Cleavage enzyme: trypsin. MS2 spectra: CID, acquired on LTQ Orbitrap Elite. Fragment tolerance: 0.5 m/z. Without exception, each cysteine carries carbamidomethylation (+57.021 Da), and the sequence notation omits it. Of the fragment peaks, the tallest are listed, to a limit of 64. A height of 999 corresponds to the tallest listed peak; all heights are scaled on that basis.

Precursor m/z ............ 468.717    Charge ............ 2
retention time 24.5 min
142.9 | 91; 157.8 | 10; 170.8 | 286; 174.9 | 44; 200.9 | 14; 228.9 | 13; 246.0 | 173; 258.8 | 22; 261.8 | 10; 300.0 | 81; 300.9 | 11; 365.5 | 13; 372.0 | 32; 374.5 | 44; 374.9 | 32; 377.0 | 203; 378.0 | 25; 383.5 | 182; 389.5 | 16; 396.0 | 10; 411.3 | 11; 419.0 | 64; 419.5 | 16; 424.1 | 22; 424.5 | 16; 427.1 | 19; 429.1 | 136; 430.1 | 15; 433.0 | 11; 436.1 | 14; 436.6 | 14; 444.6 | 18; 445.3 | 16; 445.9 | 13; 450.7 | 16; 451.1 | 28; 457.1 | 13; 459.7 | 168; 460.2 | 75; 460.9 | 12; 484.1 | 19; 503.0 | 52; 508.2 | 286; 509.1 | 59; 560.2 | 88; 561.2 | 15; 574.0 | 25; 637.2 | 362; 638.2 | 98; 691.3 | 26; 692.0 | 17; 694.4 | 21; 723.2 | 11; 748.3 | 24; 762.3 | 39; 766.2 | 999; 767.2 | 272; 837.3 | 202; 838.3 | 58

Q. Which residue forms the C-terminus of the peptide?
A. Arginine, i.e. R.

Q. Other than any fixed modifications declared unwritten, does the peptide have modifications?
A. No reportable modification.

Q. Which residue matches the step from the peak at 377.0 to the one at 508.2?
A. Spacing 131.2 -> methionine (M), residue mass 131.0.

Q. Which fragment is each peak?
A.
m/z 142.9: a2
m/z 170.8: b2
m/z 174.9: y1
m/z 246.0: y2
m/z 300.0: b3
m/z 377.0: y3
m/z 378.0: y3 isotope
m/z 383.5: y6^2
m/z 419.0: y7^2
m/z 429.1: b4
m/z 430.1: b4 isotope
m/z 459.7: prec-H2O^2
m/z 508.2: y4
m/z 509.1: y4 isotope
m/z 560.2: b5
m/z 561.2: b5 isotope
m/z 637.2: y5
m/z 638.2: y5 isotope
m/z 691.3: b6
m/z 748.3: y6-H2O
m/z 762.3: b7
m/z 766.2: y6
m/z 767.2: y6 isotope
m/z 837.3: y7
m/z 838.3: y7 isotope

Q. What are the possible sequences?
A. VAEEMMAR
Confidence in the match: very high
Alternative assignments: none found

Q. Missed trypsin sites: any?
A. Missed sites: 0.

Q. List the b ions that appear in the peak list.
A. b2, b3, b4, b5, b6 and b7.

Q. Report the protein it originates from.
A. DNA-directed RNA polymerase subunit beta' (rpoC, A0A179BYT6, Rhizobium leguminosarum), residues 693 to 700 (shared; other genes: 1).